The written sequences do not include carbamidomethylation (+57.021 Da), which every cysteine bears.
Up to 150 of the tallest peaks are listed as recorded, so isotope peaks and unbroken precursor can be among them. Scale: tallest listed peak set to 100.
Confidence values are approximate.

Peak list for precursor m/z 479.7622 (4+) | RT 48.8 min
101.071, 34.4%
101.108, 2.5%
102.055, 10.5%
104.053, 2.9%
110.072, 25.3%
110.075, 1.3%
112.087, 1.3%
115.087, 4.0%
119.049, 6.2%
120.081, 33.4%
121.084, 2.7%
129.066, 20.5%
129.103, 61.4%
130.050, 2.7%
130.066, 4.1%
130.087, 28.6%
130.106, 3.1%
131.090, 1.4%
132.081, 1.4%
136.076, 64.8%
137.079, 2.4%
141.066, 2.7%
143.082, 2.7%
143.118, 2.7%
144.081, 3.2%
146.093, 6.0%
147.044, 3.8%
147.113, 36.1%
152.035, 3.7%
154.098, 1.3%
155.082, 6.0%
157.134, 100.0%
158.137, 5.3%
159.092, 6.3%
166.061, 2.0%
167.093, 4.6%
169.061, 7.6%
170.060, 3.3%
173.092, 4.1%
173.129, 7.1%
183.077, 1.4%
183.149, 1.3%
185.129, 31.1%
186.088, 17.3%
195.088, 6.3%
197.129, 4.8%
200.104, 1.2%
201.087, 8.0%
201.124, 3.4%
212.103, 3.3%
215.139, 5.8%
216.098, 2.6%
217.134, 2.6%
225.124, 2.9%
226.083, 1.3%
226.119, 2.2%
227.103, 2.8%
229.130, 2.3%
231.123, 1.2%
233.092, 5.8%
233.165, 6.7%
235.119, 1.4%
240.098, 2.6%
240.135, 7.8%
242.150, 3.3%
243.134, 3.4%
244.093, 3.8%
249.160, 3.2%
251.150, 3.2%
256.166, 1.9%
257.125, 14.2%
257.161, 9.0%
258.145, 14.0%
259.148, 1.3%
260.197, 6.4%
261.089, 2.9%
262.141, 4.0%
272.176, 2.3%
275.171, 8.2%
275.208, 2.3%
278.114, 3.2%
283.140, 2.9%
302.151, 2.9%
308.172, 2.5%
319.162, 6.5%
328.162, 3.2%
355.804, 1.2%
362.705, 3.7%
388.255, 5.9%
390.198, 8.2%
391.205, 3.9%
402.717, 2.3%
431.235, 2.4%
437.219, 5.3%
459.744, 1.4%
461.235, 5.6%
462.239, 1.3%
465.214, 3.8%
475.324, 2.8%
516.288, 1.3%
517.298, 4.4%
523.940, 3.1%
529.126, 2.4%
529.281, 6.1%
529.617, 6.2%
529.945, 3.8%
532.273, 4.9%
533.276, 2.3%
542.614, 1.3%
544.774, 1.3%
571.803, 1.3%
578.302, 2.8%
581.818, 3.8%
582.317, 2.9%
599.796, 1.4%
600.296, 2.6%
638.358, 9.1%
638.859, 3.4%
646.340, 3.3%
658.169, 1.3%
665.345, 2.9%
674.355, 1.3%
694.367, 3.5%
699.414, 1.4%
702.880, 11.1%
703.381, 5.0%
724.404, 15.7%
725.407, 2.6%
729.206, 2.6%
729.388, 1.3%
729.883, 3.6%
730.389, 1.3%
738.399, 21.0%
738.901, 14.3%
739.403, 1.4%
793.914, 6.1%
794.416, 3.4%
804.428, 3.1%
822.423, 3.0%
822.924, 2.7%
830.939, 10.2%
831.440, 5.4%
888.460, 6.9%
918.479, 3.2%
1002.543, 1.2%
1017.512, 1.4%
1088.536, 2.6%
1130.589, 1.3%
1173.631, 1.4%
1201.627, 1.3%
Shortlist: {"ALAGQAELTRKMEELQK": "99%"}
Calculated mass: 1915.0197 Da; Intensity explained: 49%; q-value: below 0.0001; Source protein: Cingulin (Cgn, P59242); Protein's organism: Mus musculus
Peaks accounted for: 147.113 (y1); 275.171 (y2); 388.255 (y3); 517.298 (y4); 646.340 (y5); 581.818 (y9(2+)); 638.358 (y10(2+)); 702.880 (y11(2+)); 738.399 (y12(2+)); 830.939 (y14(2+)); 185.129 (b2); 256.166 (b3); 129.103 (y1-18); 130.087 (y1-17); 257.161 (y2-18); 258.145 (y2-17); 694.367 (y11-17(2+)); 729.388 (y12-18(2+)); 729.883 (y12-17(2+)); 793.914 (y13-17(2+)); 822.423 (y14-17(2+)); 157.134 (a2); 242.150 (int. LAG); 257.125 (int. AGQ); 328.162 (int. AGQA); 101.071 (immonium Q); 101.108 (immonium K); 102.055 (immonium E); 104.053 (immonium M); 112.087 (immonium R-17); 131.090 (y1-17 isotope); 158.137 (a2 isotope); 259.148 (y2-17 isotope); 582.317 (y9(2+) isotope); 638.859 (y10(2+) isotope); 703.381 (y11(2+) isotope); 730.389 (y12-17(2+) isotope); 738.901 (y12(2+) isotope); 739.403 (y12(2+) 2nd isotope); 794.416 (y13-17(2+) isotope); 822.924 (y14-17(2+) isotope); 831.440 (y14(2+) isotope)

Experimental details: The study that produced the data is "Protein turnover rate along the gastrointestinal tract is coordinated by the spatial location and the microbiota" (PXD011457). The biological material was derived from Mus musculus. The protease here was trypsin. Which fragmentation method? HCD.